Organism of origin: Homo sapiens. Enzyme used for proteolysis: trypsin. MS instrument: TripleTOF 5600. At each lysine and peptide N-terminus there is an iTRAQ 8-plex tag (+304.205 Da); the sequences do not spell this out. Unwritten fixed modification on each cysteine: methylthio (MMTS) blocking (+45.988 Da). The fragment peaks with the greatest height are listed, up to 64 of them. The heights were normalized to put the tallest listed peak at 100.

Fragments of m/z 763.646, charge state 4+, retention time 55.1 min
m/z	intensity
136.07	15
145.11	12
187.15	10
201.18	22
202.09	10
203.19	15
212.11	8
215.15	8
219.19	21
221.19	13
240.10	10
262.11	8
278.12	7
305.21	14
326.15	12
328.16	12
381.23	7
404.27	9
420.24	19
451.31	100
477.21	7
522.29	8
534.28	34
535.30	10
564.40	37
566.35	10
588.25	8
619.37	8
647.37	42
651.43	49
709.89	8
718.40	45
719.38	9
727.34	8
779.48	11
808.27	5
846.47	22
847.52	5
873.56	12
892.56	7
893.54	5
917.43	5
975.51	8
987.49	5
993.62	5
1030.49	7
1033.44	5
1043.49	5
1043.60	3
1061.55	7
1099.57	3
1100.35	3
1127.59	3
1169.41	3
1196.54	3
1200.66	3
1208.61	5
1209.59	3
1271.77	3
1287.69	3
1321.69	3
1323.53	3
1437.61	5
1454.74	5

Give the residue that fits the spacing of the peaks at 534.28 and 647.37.
A gap of 113.09 fits leucine or isoleucine (L/I), residue mass 113.08.

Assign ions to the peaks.
mz,ion
136.07,Y immonium
305.21,whole tag
328.16,AQQ internal
420.24,b1
451.31,y1
477.21,QSFN internal
534.28,b2
564.40,y2
619.37,a3
647.37,b3
651.43,y3
718.40,b4
779.48,y4
846.47,b5
892.56,y5
987.49,y14-NH3++
993.62,y6
1061.55,b7
1208.61,b8

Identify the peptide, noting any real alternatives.
DNLAQQSFNMEQANYTIQSLK
Certainty: confident, 99%

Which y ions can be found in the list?
y1, y2, y3, y4, y5 and y6.